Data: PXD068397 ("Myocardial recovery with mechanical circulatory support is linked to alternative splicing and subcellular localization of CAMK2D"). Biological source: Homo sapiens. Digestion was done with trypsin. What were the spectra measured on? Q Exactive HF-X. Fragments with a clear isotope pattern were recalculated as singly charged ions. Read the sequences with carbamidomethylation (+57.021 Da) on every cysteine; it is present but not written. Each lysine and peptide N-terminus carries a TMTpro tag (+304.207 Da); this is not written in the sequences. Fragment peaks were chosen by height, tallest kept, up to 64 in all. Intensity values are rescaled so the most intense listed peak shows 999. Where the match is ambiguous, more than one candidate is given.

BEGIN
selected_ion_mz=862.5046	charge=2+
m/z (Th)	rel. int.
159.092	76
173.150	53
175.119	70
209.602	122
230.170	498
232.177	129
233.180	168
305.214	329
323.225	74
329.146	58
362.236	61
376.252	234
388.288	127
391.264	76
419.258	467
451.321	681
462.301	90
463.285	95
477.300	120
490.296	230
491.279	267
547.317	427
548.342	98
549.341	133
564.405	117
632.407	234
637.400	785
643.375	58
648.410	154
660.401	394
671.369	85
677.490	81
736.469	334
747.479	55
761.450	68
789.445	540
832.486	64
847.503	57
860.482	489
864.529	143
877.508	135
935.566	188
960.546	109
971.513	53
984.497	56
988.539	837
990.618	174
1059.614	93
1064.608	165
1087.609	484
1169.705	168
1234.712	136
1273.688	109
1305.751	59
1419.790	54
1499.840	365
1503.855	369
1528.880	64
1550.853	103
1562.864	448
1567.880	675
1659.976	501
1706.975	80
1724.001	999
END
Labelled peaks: 451.321: y1; 637.400: y2; 736.469: y3; 864.529: y4; 935.566: y5; 1064.608: y6; 1234.712: y8; 1305.751: y9; 419.258: b1; 490.296: b2; 547.317: b3; 660.401: b4; 789.445: b5; 860.482: b6; 988.539: b7; 1087.609: b8; 1273.688: b9; 847.503: y4-NH3; 643.375: b4-NH3; 971.513: b7-NH3; 391.264: a1; 462.301: a2; 632.407: a4; 761.450: a5; 832.486: a6; 960.546: a7; 1059.614: a8; 1724.001: precursor; 329.146: EAQ internal; 159.092: imm. W; 305.214: cleaved tag
Top hit: NAGIEAQVWK - 0.99
PTMs: only the fixed ones
Formula: C66[13C]14H128N16[15N]4O21
Mass error: +1.9 ppm
Explained intensity: 60%
Bonds covered: 9 of 9
Protein: Synaptopodin (SYNPO, Q8N3V7)
Species: Homo sapiens
Observed mass: 1722.995 Da
Residues the ladder does not order: none